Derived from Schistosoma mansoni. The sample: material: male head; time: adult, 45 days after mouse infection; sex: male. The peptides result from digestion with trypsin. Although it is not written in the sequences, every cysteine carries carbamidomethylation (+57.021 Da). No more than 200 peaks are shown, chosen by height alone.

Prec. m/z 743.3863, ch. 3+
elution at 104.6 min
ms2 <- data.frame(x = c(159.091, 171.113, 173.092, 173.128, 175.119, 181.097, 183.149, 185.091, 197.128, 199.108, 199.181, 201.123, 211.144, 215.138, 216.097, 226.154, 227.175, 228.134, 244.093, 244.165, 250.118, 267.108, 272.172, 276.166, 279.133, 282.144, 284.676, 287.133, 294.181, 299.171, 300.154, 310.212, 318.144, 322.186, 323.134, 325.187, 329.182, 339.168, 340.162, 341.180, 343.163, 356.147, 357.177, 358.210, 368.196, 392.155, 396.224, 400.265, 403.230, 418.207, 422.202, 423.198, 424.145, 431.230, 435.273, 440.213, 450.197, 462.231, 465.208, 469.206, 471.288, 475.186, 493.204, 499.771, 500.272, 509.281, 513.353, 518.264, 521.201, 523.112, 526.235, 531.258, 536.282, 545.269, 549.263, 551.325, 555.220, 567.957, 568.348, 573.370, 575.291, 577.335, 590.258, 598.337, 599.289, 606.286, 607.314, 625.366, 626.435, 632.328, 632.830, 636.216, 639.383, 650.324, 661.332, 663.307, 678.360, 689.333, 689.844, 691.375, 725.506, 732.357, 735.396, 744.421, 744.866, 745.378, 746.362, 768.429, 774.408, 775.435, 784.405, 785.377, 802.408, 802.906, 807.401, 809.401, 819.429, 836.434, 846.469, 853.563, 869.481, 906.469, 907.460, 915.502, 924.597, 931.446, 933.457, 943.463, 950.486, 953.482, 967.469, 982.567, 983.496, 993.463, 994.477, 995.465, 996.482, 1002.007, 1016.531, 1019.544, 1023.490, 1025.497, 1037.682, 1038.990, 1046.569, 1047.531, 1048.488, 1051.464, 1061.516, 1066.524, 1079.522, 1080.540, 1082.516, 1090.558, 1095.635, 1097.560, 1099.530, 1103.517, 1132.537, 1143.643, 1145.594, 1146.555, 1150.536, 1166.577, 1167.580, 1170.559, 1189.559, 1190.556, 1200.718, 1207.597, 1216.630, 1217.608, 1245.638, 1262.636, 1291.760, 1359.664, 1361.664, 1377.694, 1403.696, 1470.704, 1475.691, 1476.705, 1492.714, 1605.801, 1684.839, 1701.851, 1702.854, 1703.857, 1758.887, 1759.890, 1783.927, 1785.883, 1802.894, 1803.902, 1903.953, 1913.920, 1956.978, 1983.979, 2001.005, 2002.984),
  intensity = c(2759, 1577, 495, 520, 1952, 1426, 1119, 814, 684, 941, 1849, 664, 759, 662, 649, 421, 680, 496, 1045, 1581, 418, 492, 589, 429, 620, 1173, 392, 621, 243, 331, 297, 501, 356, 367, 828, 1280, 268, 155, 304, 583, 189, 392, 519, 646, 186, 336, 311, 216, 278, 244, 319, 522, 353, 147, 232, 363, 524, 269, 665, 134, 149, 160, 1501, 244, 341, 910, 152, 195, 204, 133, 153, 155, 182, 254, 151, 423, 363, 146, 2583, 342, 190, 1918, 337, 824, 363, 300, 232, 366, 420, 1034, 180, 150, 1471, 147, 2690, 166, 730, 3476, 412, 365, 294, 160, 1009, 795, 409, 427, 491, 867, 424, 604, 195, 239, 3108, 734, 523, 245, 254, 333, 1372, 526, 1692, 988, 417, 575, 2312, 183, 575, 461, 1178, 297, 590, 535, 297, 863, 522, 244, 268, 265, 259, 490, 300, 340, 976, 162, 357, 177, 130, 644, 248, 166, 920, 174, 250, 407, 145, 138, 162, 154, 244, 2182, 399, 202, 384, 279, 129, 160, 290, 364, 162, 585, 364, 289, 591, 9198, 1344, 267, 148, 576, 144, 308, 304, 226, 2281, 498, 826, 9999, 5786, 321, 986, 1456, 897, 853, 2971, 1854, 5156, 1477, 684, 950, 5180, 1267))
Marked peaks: int(GL) = 171.113, int(AT) = 173.092, y1 = 175.119, int(PT-H2O) = 181.097, int(LP-CO) = 183.149, int(PT) = 199.108, int(LP) = 211.144, b3 = 228.134, y2 = 272.172, int(PTT-H2O) = 282.144, int(PTT) = 300.154, b4 = 325.187, int(IND) = 343.163, y3-NH3 = 418.207, int(PIND) = 440.213, y4-H2O = 518.264, y4 = 536.282, y10^2 = 575.291, y5 = 607.314, y6-NH3 = 661.332, y6 = 678.360, y12^2 = 689.333, y13^2 = 746.362, b16-H2O^2 = 802.408, b16-H2O^2 iso1 = 802.906, y7 = 807.401, y17-H2O^2 = 943.463, y9 = 993.463, y10-NH3 = 1132.537, y11-NH3 = 1245.638, y11 = 1262.636, y12-H2O = 1359.664, y12 = 1377.694, y15-NH3 = 1684.839, y15 = 1701.851, y15 iso1 = 1702.854, y15 iso2 = 1703.857, y16-NH3 = 1785.883, y16 = 1802.894, y16 iso1 = 1803.902, y17 = 1903.953, b19 = 1956.978, y18-NH3 = 1983.979, y18 = 2001.005
First choice: GGLPTTPINDLRGEEAATYPR (probable)
Modified residues: none; Precursor error: +6.2 ppm; Backbone bonds with an ion: 15 of 20; Protein match: Adducin related protein (A0A5K4EIA9); Protein positions: 72-92; Organism: Schistosoma mansoni; Measured neutral mass: 2227.137 Da; Order not fixed by the main ion series: G1-L3, P7-I8, G13-E14, T18-Y19